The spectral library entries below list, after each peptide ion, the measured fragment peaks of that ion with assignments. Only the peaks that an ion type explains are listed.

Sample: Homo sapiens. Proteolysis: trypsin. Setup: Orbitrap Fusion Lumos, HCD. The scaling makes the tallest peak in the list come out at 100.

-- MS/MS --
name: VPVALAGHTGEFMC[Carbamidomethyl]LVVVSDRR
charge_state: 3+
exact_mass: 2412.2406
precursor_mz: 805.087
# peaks
* 110.071: 1.6 = H immonium
* 120.081: 1.8 = F immonium
* 166.113: 31.0 = y2 2+
* 169.133: 26.3 = a2
* 175.119: 11.1 = y1
* 197.128: 39.6 = b2
* 268.165: 32.1 = int. PVA
* 278.186: 2.1 = b3-H2O
* 284.196: 1.6 = int. VAL
* 296.196: 12.5 = b3
* 313.209: 2.7 = y2-H2O
* 331.220: 27.3 = y2
* 339.239: 8.1 = a4
* 355.234: 2.1 = int. VALA
* 366.212: 2.1 = y6 2+
* 367.233: 27.0 = b4
* 381.249: 20.8 = int. PVAL
* 452.286: 14.8 = int. PVALA
* 452.323: 10.6 = a5
* 480.317: 12.4 = b5
* 509.307: 3.3 = int. PVALAG
* 516.252: 1.6 = y4-NH3
* 523.359: 3.7 = a6
* 533.279: 2.8 = y4
* 551.355: 9.1 = b6
* 590.309: 1.6 = b12 2+
* 608.375: 3.1 = b7
* 615.320: 3.2 = y5-NH3
* 632.347: 3.4 = y5
* 691.355: 5.0 = y11 2+
* 706.690: 22.6 = y19 3+
* 713.404: 2.1 = y6-H2O
* 714.389: 5.0 = y6-NH3
* 717.440: 2.9 = a8
* 731.414: 3.4 = y6
* 735.846: 1.6 = b14 2+
* 736.348: 2.0 = b14 2+ isotope
* 739.712: 7.1 = y20 3+
* 745.434: 4.2 = b8
* 772.063: 71.9 = y21 3+
* 784.388: 18.9 = y13 2+
* 792.385: 2.7 = b15 2+
* 799.082: 9.5 = precursor-H2O 3+
* 813.457: 3.0 = y7-NH3
* 826.403: 1.6 = y14-NH3 2+
* 830.481: 2.6 = y7
* 834.912: 28.1 = y14 2+
* 841.924: 2.0 = b16 2+
* 846.481: 2.8 = b9
* 894.436: 3.7 = y15-H2O 2+
* 903.441: 29.5 = y15 2+
* 922.945: 5.6 = y16-H2O 2+
* 931.952: 100.0 = y16 2+
* 958.465: 3.7 = y17-H2O 2+
* 958.963: 7.9 = y17-NH3 2+
* 967.470: 96.3 = y17 2+
* 1015.005: 2.5 = y18-H2O 2+
* 1024.012: 52.9 = y18 2+
* 1032.543: 2.4 = b11
* 1050.525: 4.0 = y19-H2O 2+
* 1051.021: 6.4 = y19-NH3 2+
* 1059.530: 60.2 = y19 2+
* 1100.058: 2.5 = y20-H2O 2+
* 1100.556: 5.0 = y20-NH3 2+
* 1109.064: 42.0 = y20 2+
* 1157.590: 9.4 = y21 2+
* 1179.606: 2.0 = b12
* 1310.646: 2.3 = b13
* 1583.767: 1.7 = b15
* 1651.783: 1.6 = y14-NH3
Confidence: 0.99